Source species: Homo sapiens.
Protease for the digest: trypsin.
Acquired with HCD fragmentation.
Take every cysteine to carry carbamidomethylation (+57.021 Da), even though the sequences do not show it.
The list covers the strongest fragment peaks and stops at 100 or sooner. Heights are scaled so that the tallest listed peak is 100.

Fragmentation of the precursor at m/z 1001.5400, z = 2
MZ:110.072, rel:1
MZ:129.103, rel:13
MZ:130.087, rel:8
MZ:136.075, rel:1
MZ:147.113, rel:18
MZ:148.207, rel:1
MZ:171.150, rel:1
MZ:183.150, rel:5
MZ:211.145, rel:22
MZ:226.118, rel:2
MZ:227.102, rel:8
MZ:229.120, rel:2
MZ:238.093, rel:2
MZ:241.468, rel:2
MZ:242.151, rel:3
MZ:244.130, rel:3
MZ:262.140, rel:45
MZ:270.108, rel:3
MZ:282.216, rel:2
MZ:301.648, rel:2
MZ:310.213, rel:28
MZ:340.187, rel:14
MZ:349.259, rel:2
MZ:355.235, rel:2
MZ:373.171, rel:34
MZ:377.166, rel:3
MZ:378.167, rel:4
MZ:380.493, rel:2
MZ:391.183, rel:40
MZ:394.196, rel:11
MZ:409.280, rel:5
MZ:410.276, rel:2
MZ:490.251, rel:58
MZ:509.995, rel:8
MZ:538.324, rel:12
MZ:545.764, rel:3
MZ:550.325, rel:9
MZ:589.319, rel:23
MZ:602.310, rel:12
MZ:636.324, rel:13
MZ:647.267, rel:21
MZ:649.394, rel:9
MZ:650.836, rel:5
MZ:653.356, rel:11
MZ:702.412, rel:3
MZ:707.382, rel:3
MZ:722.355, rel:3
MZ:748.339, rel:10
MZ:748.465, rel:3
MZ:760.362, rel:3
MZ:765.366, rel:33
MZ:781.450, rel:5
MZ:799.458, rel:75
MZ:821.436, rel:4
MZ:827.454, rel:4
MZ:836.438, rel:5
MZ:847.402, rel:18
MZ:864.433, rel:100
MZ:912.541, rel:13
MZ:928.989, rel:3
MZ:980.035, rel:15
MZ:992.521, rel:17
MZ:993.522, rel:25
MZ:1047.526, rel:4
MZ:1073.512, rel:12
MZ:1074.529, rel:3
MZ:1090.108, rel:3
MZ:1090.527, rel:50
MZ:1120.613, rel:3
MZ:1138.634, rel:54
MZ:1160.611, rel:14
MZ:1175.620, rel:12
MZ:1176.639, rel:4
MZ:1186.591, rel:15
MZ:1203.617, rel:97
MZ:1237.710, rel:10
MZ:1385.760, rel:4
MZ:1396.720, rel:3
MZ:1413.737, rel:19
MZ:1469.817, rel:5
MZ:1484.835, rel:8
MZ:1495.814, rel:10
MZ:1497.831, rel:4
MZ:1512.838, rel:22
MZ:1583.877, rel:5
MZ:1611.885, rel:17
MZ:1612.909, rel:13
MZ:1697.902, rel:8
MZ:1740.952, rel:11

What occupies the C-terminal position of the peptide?
Lysine, symbol K.

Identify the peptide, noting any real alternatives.
[+43.0058]-GHRIEEVPELPLVVEDK (confidence 0.99)

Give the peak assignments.
864.433 (b7), 1203.617 (b10), 799.458 (y7), 490.251 (y4), 1138.634 (y10), 1090.527 (b9), 262.140 (y2), 391.183 (y3), 373.171 (y3-H2O), 765.366 (b6), 310.213 (int(PLV)), 589.319 (y5), 211.145 (int(LP)), 1413.737 (b12), 147.113 (y1), 847.402 (b7-NH3), 992.521 (p-H2O++), 1611.885 (b14), 1186.591 (b10-NH3), 340.187 (int(PEL)), 636.324 (b5), 912.541 (y8), 129.103 (y1-H2O), 602.310 (b10++), 538.324 (int(PLVVE)), 1073.512 (b9-NH3), 1175.620 (a10), 394.196 (b3), 653.356 (int(PLVVED)), 1237.710 (y11), 748.339 (b6-NH3), 550.325 (int(PELPL)), 649.394 (int(PELPLV)), 130.087 (y1-NH3), 227.102 (int(PE)), 409.280 (int(PLVV)), 781.450 (y7-H2O), 183.150 (int(LP-CO)), 836.438 (a7), 650.836 (b11++), 1385.760 (a12), 707.382 (b12++), 244.130 (y2-H2O), 1120.613 (y10-H2O), 1396.720 (b12-NH3), 702.412 (y6), 545.764 (b9++), 377.166 (b3-NH3), 229.120 (int(EV)), 238.093 (b2), 110.072 (imm(H))